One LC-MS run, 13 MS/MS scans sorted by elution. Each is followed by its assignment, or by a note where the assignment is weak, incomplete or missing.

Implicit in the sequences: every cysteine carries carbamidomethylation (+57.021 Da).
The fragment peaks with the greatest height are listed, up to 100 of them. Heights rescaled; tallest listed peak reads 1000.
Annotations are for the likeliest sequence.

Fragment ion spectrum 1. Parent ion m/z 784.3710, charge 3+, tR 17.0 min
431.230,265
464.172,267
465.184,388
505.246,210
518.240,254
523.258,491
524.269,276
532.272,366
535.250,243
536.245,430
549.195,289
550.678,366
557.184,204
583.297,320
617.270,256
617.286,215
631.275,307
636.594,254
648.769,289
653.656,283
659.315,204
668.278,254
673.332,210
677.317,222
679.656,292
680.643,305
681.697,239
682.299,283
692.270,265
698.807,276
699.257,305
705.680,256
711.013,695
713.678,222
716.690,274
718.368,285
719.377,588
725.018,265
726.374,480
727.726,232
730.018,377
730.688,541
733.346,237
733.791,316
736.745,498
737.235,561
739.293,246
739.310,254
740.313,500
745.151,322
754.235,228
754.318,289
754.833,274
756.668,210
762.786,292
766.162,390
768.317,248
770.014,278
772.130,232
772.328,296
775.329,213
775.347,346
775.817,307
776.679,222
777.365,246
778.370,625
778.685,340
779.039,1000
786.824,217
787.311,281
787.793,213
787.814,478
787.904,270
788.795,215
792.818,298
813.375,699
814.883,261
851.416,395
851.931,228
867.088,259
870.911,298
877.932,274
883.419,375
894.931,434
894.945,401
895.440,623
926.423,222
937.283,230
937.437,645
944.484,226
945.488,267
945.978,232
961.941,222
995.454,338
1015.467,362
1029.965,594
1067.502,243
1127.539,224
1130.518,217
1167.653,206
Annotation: none made
Assignment: no peptide assigned

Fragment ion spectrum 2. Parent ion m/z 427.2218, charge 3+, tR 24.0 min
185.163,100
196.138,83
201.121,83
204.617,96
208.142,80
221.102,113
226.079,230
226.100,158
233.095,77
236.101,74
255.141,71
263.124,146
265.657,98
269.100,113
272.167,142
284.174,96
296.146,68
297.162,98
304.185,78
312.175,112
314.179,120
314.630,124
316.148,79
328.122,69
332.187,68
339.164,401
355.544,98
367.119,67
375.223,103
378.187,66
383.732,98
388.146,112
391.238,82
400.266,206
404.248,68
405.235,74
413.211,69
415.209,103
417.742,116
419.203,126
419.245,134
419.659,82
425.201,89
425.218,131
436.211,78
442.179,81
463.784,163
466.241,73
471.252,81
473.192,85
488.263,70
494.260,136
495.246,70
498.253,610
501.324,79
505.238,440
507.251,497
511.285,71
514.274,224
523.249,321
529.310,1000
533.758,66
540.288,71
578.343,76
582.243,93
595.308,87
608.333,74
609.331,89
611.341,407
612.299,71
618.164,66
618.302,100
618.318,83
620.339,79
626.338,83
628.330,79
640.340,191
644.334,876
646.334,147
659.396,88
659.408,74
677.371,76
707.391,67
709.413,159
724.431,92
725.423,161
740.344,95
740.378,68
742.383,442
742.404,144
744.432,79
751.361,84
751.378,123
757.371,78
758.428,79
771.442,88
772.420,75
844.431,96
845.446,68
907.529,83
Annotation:
272.167 y2 +PR
400.266 y3 +K
529.310 y4 +E
644.334 y5 +D
844.431 y7 +SL
471.252 y8 2+ +P
226.079 b2 +QD[Dehydrated]
339.164 b3 +L
436.211 b4 +P
523.249 b5 +S
751.361 b7 +LD
255.141 y2-NH3
740.378 y6-NH3
505.238 b5-H2O
618.318 b6-H2O
316.148 internal SLD
Assignment: QD[Dehydrated]LPSLDEKPR
Probability: 0.85
Cleavages seen: 8 of 10

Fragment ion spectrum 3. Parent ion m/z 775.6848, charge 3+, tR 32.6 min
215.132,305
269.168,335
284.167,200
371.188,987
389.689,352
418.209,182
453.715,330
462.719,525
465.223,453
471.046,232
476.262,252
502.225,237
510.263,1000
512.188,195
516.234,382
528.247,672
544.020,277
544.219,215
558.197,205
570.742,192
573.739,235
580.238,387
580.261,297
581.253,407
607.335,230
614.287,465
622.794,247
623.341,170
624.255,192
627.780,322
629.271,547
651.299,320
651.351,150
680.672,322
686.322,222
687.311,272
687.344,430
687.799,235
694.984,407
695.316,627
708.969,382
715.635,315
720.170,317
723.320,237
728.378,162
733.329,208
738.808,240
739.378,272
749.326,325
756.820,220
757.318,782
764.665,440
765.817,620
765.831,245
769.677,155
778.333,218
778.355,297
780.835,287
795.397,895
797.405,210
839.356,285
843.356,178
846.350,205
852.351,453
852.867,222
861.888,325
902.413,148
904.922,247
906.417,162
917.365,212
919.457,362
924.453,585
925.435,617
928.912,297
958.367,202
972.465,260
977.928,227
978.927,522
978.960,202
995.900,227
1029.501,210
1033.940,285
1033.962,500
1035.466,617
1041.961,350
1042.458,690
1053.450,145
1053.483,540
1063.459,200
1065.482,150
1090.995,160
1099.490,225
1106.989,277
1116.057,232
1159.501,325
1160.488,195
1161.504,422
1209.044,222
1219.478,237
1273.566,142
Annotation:
284.167 y2 +HK
510.263 y4 +PE
623.341 y5 +L
795.397 y7 +GD
924.453 y8 +E
462.719 y8 2+
1053.483 y9 +E
977.928 y16 2+
1041.961 y17 2+ +Q
371.188 b3 +LEQ
686.322 b5 +WE
465.223 b7 2+ +KD
1159.501 b9 +DD
580.238 b9 2+
765.831 b12 2+ +IEE
778.355 y7-NH3
389.689 y7-NH3 2+
906.417 y8-H2O
453.715 y8-H2O 2+
1035.466 y9-H2O
627.780 b10-H2O 2+
756.820 b12-H2O 2+
757.318 b12-NH3 2+
843.356 b14-NH3 2+
769.677 precursor-H2O 3+
1042.458 y17 2+ isotope
Assignment: LEQWEKDDDIEEGDLPEHK
Probability: 0.99
Cleavages seen: 11 of 18; Peptide ends: one end was not made by the enzyme

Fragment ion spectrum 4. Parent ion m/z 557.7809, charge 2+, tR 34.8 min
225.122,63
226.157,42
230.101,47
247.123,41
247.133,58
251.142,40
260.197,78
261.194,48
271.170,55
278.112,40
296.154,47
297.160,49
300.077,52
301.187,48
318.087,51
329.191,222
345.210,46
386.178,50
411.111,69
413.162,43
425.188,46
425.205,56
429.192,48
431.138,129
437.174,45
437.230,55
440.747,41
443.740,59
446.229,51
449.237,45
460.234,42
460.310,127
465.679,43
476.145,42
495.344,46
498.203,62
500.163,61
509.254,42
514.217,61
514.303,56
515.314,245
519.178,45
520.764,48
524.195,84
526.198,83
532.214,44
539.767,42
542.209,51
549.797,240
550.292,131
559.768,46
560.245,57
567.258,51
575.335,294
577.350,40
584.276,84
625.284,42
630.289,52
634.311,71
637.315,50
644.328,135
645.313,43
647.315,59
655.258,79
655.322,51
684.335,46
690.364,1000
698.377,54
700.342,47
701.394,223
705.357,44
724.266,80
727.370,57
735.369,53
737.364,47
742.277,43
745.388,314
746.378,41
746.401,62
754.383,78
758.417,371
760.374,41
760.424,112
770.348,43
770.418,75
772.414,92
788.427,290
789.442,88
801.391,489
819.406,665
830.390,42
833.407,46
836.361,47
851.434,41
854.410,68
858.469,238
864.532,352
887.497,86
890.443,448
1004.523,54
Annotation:
260.197 y2 +LK
460.310 y4 +SI
575.335 y5 +D
690.364 y6 +D
819.406 y7 +E
890.443 y8 +A
225.122 b2 +[Glu->pyro-Glu]-EL
425.205 b4 +AE
655.258 b6 +DD
742.277 b7 +S
801.391 y7-H2O
724.266 b7-H2O
431.138 internal AEDD
Assignment: [Glu->pyro-Glu]-ELAEDDSILK
Probability: 0.70

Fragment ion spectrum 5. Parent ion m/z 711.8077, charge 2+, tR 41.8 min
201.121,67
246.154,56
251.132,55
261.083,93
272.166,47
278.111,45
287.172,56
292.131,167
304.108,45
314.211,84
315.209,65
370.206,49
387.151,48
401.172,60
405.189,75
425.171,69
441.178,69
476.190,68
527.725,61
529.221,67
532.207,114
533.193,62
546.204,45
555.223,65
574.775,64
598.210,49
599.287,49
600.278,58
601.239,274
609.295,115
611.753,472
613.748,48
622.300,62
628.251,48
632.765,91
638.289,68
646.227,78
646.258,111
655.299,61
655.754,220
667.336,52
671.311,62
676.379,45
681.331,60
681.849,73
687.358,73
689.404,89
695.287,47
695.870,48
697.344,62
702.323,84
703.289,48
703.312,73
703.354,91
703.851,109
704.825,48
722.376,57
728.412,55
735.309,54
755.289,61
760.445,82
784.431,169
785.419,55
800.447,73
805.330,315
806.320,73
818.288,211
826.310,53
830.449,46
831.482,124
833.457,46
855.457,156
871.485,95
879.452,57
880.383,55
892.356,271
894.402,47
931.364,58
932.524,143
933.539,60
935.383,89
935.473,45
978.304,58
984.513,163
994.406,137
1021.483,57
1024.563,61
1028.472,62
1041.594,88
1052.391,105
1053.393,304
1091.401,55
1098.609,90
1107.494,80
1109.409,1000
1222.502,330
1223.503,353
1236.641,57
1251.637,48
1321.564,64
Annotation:
292.131 y2 +CL
601.239 y5 +HGD
805.330 y7 +GF
892.356 y8 +S
1052.391 y9 +C
1109.409 y10 +G
1222.502 y11 +I
611.753 y11 2+
1321.564 y12 +V
201.121 b2 +TV
314.211 b3 +I
646.258 b12 2+
1091.401 y10-H2O
546.204 y10-H2O 2+
600.278 b6-H2O
703.289 precursor-NH3 2+
1223.503 y11 isotope
Assignment: TVIGCSGFHGDCL
Probability: 0.99
Cleavages seen: 9 of 12; Peptide ends: one end was not made by the enzyme

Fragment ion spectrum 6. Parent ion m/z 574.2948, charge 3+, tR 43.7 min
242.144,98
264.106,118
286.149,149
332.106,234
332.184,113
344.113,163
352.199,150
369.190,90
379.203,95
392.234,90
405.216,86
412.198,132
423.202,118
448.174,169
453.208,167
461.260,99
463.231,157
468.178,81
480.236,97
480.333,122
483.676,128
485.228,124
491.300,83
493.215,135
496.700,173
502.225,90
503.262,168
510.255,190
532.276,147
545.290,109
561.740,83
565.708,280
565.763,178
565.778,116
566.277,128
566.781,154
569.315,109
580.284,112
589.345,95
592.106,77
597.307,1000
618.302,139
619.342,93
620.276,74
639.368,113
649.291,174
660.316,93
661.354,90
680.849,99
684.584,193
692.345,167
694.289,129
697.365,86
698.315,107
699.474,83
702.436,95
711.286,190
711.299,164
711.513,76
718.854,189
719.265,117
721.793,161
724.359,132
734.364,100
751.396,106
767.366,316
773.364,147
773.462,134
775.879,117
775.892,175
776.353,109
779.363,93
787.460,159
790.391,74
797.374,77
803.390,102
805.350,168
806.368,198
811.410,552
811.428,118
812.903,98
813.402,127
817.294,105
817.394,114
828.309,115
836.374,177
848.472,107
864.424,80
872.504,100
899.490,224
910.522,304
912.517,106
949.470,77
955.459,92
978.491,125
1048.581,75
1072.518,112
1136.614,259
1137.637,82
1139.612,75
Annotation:
589.345 y5
702.436 y6 +L
773.462 y7 +A
910.522 y8 +H
1136.614 y10 +PE
661.354 y12 2+ +NA
718.854 y13 2+ +D
775.892 y14 2+ +N
811.410 y15 2+ +A
566.781 b11 2+
767.366 y14-NH3 2+
Assignment: VANDNAPEHALRPGFL
Probability: 0.99
Cleavages seen: 9 of 15; Peptide ends: one end was not made by the enzyme

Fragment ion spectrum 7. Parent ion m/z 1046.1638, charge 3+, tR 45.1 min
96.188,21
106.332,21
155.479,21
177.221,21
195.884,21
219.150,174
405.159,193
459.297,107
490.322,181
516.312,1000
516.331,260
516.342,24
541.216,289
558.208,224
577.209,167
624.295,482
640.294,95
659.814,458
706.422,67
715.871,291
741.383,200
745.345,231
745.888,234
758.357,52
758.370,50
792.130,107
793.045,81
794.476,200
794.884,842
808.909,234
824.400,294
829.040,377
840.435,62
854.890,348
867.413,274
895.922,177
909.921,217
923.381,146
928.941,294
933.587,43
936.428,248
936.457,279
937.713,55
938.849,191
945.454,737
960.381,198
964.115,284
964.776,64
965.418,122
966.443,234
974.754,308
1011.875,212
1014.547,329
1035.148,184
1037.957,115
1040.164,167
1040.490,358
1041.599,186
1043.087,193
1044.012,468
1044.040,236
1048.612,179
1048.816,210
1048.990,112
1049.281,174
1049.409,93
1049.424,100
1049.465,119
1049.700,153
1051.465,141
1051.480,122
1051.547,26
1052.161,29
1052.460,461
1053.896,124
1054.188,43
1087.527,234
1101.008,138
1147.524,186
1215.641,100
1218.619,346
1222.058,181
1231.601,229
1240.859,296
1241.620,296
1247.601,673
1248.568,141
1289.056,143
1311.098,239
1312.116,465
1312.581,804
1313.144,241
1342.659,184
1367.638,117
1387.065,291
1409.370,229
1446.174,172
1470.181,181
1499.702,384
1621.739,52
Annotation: none made
Assignment: no peptide assigned

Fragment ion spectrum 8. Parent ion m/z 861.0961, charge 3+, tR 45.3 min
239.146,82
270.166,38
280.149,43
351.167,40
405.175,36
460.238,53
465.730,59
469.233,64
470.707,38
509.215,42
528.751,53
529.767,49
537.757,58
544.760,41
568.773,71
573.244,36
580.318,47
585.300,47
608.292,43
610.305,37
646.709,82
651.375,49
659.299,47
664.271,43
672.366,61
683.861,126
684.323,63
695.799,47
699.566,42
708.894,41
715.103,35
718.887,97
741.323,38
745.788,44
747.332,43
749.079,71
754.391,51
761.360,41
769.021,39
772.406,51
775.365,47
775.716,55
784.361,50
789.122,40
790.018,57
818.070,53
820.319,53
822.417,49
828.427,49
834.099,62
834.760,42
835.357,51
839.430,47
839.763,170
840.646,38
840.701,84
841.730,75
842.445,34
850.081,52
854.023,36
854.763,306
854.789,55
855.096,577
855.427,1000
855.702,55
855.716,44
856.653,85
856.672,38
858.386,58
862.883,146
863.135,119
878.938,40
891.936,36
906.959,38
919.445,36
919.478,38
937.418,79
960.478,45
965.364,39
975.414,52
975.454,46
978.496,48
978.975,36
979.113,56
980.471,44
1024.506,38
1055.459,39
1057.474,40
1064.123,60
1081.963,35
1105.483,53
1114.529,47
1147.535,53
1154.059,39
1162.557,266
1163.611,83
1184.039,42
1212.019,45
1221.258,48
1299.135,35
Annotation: none made
Assignment: no reliable match

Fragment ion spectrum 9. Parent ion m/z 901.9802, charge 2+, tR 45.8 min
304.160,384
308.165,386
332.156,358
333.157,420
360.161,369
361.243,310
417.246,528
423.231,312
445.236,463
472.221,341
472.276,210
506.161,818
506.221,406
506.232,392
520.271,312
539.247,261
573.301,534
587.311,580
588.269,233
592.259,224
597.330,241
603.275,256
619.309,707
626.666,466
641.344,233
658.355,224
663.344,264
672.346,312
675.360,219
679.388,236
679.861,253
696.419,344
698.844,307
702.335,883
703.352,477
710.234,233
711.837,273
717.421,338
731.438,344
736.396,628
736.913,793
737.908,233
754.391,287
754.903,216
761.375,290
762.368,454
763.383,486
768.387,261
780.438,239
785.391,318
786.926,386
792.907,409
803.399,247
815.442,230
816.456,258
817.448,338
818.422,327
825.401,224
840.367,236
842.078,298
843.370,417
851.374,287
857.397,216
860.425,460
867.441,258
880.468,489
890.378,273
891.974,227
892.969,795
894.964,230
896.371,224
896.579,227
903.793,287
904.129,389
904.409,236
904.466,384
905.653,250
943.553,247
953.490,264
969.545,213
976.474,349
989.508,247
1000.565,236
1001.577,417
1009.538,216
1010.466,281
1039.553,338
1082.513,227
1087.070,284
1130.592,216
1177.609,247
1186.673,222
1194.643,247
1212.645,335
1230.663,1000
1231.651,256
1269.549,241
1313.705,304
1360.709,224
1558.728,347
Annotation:
361.243 y3 +TLK
815.442 y7
943.553 y8 +K
472.276 y8 2+
1000.565 y9 +G
1230.663 y11 +ET
679.861 y12 2+ +Q
736.396 y13 2+ +L
332.156 b3 +[Delta:H(2)C(2)]-AAY
445.236 b4 +L
573.301 b5 +Q
702.335 b6 +E
803.399 b7 +T
860.425 b8 +G
587.311 y5-H2O
1212.645 y11-H2O
785.391 b7-H2O
763.383 b14-H2O 2+
304.160 a3
417.246 a4
892.969 precursor-H2O 2+
Assignment: [Delta:H(2)C(2)]-AAYLQETGKPLDETLK
Probability: 0.90
Cleavages seen: 8 of 15

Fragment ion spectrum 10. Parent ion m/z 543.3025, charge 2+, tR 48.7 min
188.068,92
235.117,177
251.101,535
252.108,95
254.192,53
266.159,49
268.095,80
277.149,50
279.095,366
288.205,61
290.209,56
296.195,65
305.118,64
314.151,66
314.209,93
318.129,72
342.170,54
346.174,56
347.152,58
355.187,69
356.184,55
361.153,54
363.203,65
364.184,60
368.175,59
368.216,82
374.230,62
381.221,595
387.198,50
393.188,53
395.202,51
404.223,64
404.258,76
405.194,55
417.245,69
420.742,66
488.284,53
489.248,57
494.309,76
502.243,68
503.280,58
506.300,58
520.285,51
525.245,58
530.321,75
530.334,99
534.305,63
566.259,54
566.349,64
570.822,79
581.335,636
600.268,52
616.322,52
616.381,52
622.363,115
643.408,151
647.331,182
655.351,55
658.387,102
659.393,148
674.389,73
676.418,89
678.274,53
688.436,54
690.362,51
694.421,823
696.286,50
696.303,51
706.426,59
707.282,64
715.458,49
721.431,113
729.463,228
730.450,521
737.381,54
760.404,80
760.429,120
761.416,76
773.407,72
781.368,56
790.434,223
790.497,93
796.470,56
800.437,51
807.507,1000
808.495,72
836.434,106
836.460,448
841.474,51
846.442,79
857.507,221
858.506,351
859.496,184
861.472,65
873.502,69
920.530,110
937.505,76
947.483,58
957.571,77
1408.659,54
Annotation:
381.221 y3 +PHK
494.309 y4 +L
581.335 y5 +S
694.421 y6 +L
807.507 y7 +L
404.258 y7 2+
279.095 b2 +N[Deamidated]Y
266.159 y2-H2O
676.418 y6-H2O
790.497 y7-NH3
251.101 a2
364.184 a3
534.305 precursor-H2O 2+
Assignment: N[Deamidated]YLLSLPHK
Probability: 0.95
Cleavages seen: 5 of 8

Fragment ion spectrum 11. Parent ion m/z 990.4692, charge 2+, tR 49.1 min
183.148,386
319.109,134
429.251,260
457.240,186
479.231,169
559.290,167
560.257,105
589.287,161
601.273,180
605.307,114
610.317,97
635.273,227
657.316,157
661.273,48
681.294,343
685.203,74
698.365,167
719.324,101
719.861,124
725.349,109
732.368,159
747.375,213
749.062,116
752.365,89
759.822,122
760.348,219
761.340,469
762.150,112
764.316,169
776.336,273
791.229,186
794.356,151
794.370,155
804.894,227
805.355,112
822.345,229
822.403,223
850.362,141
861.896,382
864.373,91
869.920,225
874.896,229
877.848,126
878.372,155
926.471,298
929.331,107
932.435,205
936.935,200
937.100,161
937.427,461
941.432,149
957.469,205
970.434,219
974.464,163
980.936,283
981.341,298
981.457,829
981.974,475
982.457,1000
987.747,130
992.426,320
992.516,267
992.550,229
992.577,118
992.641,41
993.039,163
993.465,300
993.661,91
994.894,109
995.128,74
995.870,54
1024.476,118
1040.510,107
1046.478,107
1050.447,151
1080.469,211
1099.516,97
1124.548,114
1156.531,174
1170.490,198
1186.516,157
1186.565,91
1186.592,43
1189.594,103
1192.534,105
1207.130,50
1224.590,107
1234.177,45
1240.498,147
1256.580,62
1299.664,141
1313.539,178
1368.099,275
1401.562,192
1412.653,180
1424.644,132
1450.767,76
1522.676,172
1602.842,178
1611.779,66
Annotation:
610.317 y5
725.349 y6 +D
1186.565 y10
1299.664 y11 +I
747.375 y13 2+ +GH
804.894 y14 2+ +N[Deamidated]
681.294 b6
794.370 b7 +I
941.432 b8 +F
1024.476 b9-H2O
1124.548 b10-NH3
981.457 precursor-H2O 2+
981.974 precursor-NH3 2+
Assignment: EIEN[Deamidated]GHIFTVNDQFTSK
Probability: 0.60

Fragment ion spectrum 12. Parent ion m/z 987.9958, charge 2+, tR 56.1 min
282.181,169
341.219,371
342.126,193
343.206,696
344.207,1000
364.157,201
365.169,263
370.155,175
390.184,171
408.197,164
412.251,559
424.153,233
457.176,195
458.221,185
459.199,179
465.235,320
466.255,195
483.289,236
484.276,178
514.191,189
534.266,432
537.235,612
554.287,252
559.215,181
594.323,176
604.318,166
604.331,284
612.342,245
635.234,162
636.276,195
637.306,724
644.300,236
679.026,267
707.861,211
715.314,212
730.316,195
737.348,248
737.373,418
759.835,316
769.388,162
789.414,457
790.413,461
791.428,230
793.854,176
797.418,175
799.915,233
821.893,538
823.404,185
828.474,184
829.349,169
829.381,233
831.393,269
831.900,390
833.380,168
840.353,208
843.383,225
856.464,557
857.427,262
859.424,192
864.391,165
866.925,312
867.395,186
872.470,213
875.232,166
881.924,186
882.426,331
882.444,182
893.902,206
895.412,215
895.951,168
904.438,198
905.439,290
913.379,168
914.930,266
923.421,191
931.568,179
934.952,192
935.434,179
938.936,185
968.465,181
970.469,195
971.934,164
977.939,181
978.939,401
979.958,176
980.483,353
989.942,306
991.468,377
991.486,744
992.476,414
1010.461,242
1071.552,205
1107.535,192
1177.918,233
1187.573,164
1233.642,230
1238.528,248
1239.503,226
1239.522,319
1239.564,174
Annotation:
343.206 y3 +PAR
789.414 y7
904.438 y8 +D
991.486 y9 +S
881.924 y16 2+
341.219 b3 +LVQ
412.251 b4 +A
483.289 b5 +A
612.342 b6 +Q[Deamidated]
856.464 b8 +ML
1071.552 b10 +QS
594.323 b6-H2O
790.413 y7 isotope
882.426 y16 2+ isotope
Assignment: LVQAAQ[Deamidated]MLQSDPYSVPAR
Probability: 0.95
Cleavages seen: 10 of 17

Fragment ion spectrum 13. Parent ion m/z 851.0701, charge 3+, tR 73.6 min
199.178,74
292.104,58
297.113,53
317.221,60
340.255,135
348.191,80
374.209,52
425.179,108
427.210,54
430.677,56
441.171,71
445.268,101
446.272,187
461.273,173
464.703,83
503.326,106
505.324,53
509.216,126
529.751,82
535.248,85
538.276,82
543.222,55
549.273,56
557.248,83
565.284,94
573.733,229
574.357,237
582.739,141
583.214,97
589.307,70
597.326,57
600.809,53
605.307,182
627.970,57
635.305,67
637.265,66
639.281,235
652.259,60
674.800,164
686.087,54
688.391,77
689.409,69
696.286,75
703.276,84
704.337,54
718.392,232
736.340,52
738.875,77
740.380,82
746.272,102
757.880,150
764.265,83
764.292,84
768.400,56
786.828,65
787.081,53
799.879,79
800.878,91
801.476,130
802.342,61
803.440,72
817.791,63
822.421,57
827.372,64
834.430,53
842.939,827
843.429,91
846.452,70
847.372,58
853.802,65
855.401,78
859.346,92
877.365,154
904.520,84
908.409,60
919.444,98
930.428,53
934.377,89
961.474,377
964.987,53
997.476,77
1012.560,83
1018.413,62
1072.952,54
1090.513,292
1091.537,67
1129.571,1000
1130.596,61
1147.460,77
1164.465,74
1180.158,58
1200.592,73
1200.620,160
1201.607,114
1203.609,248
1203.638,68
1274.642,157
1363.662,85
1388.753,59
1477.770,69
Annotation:
317.221 y3 +GLK
605.307 y5 +CQ
718.392 y6 +I
846.452 y7 +Q
961.474 y8 +D
1090.513 y9 +E
1203.609 y10 +I
1274.642 y11 +A
764.292 b6
877.365 b7 +L
934.377 b8 +G
1164.465 b10 +TE
746.272 b6-H2O
859.346 b7-H2O
1018.413 b9-NH3
1147.460 b10-NH3
Assignment: W[Dioxidation]NTDNTLGTEIAIEDQICQGLK
Probability: 0.80

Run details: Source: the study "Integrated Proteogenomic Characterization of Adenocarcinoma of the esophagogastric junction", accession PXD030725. Species of origin: Homo sapiens. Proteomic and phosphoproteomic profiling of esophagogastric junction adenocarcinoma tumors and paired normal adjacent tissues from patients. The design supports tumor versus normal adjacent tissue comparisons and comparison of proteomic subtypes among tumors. Cleavage enzyme: trypsin. Acquisition was done on autoflex.